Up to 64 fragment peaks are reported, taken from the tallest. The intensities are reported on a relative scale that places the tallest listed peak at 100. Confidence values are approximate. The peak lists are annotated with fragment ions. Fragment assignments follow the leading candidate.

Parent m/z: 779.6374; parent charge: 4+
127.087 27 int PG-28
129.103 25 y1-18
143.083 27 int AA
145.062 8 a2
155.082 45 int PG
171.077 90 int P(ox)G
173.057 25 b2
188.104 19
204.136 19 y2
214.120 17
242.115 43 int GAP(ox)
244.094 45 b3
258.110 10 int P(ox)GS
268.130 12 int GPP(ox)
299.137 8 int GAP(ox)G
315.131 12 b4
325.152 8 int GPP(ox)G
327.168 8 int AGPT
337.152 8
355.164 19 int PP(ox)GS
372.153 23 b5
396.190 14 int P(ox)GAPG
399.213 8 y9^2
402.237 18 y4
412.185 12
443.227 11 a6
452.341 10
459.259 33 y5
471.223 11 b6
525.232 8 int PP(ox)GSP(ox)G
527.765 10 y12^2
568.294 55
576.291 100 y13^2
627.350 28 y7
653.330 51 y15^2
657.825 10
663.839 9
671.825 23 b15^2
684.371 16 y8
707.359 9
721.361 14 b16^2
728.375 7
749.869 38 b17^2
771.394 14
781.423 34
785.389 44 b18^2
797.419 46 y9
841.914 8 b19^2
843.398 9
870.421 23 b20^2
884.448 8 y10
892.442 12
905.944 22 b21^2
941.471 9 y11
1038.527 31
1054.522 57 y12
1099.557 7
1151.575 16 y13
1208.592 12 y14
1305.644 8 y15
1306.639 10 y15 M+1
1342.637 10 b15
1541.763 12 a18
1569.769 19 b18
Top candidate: DGAAGVKGDRGETGAVGAP(ox)GAPGPP(ox)GSP(ox)GPAGPTGK, leaning
Neutral mass: 3114.520 Da

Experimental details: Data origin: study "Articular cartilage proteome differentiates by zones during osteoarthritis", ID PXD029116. The analysed material came from Homo sapiens. Recorded for this sample: material: articular cartilage; extract: superficial zone. The digest was prepared with trypsin. Instrument | Q Exactive.